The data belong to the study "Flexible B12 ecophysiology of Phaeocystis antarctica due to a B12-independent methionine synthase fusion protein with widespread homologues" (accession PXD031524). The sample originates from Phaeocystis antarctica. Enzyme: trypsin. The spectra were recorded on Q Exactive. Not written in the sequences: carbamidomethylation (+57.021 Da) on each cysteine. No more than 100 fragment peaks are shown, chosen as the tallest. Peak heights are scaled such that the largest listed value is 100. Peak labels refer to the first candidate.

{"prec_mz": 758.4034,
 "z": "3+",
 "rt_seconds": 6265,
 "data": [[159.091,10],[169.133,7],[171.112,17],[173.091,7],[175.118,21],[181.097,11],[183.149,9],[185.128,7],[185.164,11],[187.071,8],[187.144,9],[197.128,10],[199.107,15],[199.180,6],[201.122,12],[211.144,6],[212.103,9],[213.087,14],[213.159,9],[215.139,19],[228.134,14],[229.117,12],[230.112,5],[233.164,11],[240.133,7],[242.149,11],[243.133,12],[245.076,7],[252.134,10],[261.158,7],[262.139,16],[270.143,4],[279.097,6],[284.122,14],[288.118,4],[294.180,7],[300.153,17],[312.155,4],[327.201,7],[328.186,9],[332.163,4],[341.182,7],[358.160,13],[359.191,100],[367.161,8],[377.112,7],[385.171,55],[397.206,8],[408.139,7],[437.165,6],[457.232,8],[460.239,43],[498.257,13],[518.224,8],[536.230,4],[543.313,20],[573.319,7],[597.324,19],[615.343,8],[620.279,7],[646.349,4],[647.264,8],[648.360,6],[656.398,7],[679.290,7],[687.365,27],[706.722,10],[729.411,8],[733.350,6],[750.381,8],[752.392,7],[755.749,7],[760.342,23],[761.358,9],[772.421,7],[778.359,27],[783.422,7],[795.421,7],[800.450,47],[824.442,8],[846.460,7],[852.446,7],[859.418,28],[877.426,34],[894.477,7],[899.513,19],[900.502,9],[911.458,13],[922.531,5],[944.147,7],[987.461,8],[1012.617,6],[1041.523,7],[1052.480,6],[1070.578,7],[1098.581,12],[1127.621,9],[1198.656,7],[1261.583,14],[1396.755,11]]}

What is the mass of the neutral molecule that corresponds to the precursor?
Computed: 2272.188 Da. Method: (m/z − 1.00728) × 3.

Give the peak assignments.
240.133 [b3-H2O]; 252.134 [internal-PTA-H2O]; 262.139 [y2]; 270.143 [internal-PTA]; 288.118 [internal-TAD]; 300.153 [internal-ADL]; 327.201 [internal-VLN]; 328.186 [internal-DLV]; 341.182 [y3-H2O]; 358.160 [internal-DEL]; 359.191 [y3]; 385.171 [internal-PTAD]; 408.139 [internal-YDE]; 437.165 [internal-GTYD]; 460.239 [y4]; 498.257 [internal-PTADL]; 518.224 [b5-H2O]; 536.230 [b5]; 573.319 [y5]; 597.324 [internal-PTADLV]; 647.264 [b6-H2O]; 687.365 [y6]; 752.392 [prec-H2O 3+]; 760.342 [b7-H2O]; 778.359 [b7]; 783.422 [y7-NH3]; 800.450 [y7]; 859.418 [b8-H2O]; 877.426 [b8]; 899.513 [y8]; 1012.617 [y9]; 1127.621 [y10]; 1198.656 [y11]; 1261.583 [b12]; 1396.755 [y13]

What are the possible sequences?
* VGTYDELVPTADLVLNLTPDK (prob. 0.99)

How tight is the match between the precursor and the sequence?
The theoretical m/z is 758.4019, which gives an error of +2.0 ppm.

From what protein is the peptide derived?
Acetohydroxy-acid reductoisomerase (PANT1444_LOCUS11805, A0A7S0ERF5), residues 91 to 111.

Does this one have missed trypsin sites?
Zero missed sites.

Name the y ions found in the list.
y2, y3, y4, y5, y6, y7, y8, y9, y10, y11 and y13.